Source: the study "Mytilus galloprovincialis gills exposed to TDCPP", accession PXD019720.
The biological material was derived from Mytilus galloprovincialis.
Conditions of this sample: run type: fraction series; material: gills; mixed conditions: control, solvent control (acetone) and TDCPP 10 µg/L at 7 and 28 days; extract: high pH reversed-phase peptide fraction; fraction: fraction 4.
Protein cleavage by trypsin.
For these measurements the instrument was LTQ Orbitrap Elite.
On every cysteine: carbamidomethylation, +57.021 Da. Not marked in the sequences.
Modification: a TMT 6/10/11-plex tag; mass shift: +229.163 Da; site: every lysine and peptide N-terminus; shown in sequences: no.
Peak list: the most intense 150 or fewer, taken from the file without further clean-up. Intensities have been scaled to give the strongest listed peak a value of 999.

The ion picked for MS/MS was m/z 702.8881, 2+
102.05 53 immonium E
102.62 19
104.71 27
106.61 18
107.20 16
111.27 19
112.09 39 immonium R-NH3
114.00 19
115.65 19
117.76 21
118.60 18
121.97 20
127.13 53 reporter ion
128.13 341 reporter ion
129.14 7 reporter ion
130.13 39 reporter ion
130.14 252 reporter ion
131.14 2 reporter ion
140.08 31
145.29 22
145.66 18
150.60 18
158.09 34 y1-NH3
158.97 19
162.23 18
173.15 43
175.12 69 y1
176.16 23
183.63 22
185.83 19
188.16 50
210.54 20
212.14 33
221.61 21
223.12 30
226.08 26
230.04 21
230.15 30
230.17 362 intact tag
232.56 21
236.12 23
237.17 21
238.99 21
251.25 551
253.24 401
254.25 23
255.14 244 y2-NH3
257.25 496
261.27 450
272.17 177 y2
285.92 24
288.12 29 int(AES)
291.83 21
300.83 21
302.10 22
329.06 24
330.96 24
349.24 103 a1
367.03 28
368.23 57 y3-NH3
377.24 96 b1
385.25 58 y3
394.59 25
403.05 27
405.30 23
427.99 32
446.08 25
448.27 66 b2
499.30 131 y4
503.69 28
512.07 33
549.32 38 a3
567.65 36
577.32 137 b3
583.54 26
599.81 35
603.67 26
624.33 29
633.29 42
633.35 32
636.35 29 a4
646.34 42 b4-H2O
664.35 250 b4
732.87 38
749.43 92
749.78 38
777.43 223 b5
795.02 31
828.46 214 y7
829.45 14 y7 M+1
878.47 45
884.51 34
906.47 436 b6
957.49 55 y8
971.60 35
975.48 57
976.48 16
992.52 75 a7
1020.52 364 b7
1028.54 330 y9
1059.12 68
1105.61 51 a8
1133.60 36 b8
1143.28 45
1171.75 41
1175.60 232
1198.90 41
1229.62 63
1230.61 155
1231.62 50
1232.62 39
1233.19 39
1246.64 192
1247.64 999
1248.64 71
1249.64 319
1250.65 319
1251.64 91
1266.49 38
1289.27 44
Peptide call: FAESLENLPR
Chance of being right: 0.99
Formula: C60[13C]4H102N15[15N]O19; Error: +0.3 ppm; Backbone bonds with an ion: 9 of 9; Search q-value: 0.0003; Source protein: T-complex protein 1 subunit theta (MGAL_10B079740, A0A8B6CDY5); Residues: 441-450; Species: Mytilus galloprovincialis; Stretches of unproven order: none